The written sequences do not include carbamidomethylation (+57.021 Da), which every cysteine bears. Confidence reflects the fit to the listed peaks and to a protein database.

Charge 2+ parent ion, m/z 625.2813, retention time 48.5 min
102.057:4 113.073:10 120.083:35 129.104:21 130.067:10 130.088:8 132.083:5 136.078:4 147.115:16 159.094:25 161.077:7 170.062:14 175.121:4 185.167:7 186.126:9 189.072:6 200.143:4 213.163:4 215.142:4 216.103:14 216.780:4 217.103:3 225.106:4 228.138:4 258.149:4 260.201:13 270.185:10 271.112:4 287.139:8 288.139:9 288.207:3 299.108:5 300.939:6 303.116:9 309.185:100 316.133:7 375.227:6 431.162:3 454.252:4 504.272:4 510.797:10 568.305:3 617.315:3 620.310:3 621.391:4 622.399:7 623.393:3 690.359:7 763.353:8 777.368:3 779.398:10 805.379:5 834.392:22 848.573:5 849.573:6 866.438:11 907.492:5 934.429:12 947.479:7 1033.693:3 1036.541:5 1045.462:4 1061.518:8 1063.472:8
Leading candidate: WEEDWEDIK
Confidence: high, 99%
Monoisotopic mass: 1248.5299 Da
Matched intensity: 26%
Backbone bonds with an ion: 8 of 8
Source protein: Oleate hydratase (RAK27_11635, A0AAW9K542)
Organism: Carnobacterium maltaromaticum
Peak annotations: 102.057 = E immonium | 129.104 = y(1)-18 | 130.088 = y(1)-17 | 147.115 = y(1) | 159.094 = W immonium | 260.201 = y(2) | 288.139 = a(2) | 316.133 = b(2) | 375.227 = y(3) | 431.162 = EDW internal | 504.272 = y(4) | 690.359 = y(5) | 805.379 = y(6) | 934.429 = y(7) | 1045.462 = y(8)-18 | 1063.472 = y(8)

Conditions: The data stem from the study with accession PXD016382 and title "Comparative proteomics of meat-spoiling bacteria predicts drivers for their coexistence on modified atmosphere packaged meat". Five meat-spoiling bacteria (Brochothrix thermosphacta and four lactic acid bacteria of the genera Carnobacterium and Leuconostoc) were grown in a meat simulation medium under constant aeration with air, 100% N2, 30% CO2/70% O2 or 30% CO2/70% N2. The study asks how oxygen and carbon dioxide reshape each species' proteome, using label-free quantitative proteomics of exponential-phase cells from triplicate cultures. Recorded for this sample: material: bacterial cells; medium: meat simulation medium; time: exponential growth phase. The sample was digested using trypsin. The instrument in this experiment was Q Exactive HF-X; ions were fragmented by HCD.